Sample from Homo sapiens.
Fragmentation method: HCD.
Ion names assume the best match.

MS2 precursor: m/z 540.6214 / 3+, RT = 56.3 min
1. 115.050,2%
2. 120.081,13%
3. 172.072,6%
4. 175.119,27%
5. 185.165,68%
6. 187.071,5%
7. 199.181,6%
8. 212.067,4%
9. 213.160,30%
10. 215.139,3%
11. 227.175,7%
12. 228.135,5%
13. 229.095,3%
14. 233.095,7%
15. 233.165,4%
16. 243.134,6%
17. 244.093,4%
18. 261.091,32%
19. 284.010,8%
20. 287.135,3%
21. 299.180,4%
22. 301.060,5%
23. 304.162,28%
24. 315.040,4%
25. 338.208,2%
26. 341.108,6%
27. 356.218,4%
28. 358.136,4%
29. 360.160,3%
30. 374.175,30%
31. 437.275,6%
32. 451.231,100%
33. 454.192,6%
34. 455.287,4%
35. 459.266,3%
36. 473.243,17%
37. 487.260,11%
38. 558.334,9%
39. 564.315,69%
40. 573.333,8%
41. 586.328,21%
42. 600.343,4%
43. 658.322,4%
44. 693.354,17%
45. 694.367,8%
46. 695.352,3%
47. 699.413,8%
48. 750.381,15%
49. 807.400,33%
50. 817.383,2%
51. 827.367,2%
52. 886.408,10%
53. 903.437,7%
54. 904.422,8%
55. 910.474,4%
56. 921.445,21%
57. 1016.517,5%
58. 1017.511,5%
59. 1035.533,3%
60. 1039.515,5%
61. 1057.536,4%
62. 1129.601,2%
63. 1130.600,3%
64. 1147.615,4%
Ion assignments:
115.050: internal GG
120.081: immonium F
172.072: internal NG
175.119: y1
185.165: a2
187.071: internal GE
199.181: internal LL-28
213.160: b2
215.139: internal EL-28
227.175: internal LL
228.135: internal LN
229.095: internal NGG
233.095: internal ME-28
243.134: internal EL
244.093: internal GGE
261.091: internal ME
287.135: y2-17
304.162: y2
338.208: internal ELL-18
356.218: internal ELL
358.136: internal NGGE
360.160: internal VME
374.175: internal MEL
451.231: y3
473.243: b4
487.260: internal MELL
558.334: a5
564.315: y4
586.328: b5
693.354: y5
695.352: y12-18^2
699.413: b6
750.381: y6
807.400: y7
903.437: y8-18
904.422: y8-17
910.474: b9-17
921.445: y8
1016.517: y9-18
1017.511: y9-17
1039.515: b10-17
1129.601: y10-18
1147.615: y10
Candidate sequences:
* LVMELLNGGELFER, 99%
Mods: none; Elemental formula: C72H118N18O22S; Theoretical neutral mass: 1618.8389 Da; Precursor mass error: +2.2 ppm; Intensity explained: 87%; Bonds covered: 11 of 13; Protein match: Ribosomal protein S6 kinase alpha-5 (RPS6KA5, O75582); Order taken from the database: L1-V2, M3-E4